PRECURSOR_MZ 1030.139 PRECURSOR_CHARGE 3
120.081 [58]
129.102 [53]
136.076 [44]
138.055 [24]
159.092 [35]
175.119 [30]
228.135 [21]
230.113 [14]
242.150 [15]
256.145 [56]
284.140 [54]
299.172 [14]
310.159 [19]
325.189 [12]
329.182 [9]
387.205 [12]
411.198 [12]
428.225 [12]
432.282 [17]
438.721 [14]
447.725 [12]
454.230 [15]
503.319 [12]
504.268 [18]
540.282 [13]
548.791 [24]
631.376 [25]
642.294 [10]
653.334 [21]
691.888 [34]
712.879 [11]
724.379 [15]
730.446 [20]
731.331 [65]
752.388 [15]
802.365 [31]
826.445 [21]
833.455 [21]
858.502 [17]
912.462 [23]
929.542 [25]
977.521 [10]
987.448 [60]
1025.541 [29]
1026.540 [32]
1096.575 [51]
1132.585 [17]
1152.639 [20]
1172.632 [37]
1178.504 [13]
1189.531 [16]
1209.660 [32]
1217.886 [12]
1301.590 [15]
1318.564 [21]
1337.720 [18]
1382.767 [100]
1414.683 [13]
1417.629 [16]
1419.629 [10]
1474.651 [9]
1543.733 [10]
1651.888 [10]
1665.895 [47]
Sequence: ASGRFGQDFSTFLEAGVEMAGQAPSQEDR
Est. probability: 90%
Mods: none; Calculated monoisotopic mass: 3087.3992 Da; Intensity explained: 24%; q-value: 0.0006; Protein: Talin-1 (TLN1, Q9Y490); Taxon: Homo sapiens; Order taken from the database: A1-F12, M19-A20, G21-Q22, P24-D28
Annotated peaks:
120.081 [58] = imm(F)
129.102 [53] = unknown
136.076 [44] = unknown
138.055 [24] = unknown
159.092 [35] = unknown
175.119 [30] = y1
228.135 [21] = int(AGV)
230.113 [14] = unknown
242.150 [15] = unknown
256.145 [56] = unknown
284.140 [54] = unknown
299.172 [14] = unknown
310.159 [19] = unknown
325.189 [12] = unknown
329.182 [9] = unknown
387.205 [12] = unknown
411.198 [12] = unknown
428.225 [12] = unknown
432.282 [17] = unknown
438.721 [14] = unknown
447.725 [12] = unknown
454.230 [15] = unknown
503.319 [12] = unknown
504.268 [18] = unknown
540.282 [13] = unknown
548.791 [24] = unknown
631.376 [25] = unknown
642.294 [10] = b12-H2O++
653.334 [21] = unknown
691.888 [34] = unknown
712.879 [11] = unknown
724.379 [15] = unknown
730.446 [20] = unknown
731.331 [65] = y6
752.388 [15] = unknown
802.365 [31] = y7
826.445 [21] = unknown
833.455 [21] = unknown
858.502 [17] = unknown
912.462 [23] = unknown
929.542 [25] = unknown
977.521 [10] = unknown
987.448 [60] = y9
1025.541 [29] = unknown
1026.540 [32] = unknown
1096.575 [51] = unknown
1132.585 [17] = unknown
1152.639 [20] = unknown
1172.632 [37] = unknown
1178.504 [13] = unknown
1189.531 [16] = y11
1209.660 [32] = unknown
1217.886 [12] = unknown
1301.590 [15] = b12
1318.564 [21] = y12
1337.720 [18] = unknown
1382.767 [100] = unknown
1414.683 [13] = b13
1417.629 [16] = y13
1419.629 [10] = unknown
1474.651 [9] = y14
1543.733 [10] = b14
1651.888 [10] = unknown
1665.895 [47] = unknown

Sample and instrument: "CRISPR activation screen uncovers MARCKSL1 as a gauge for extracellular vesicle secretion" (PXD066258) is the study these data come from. Species: Homo sapiens. The proteins had been digested by trypsin. MS/MS fragmentation: HCD.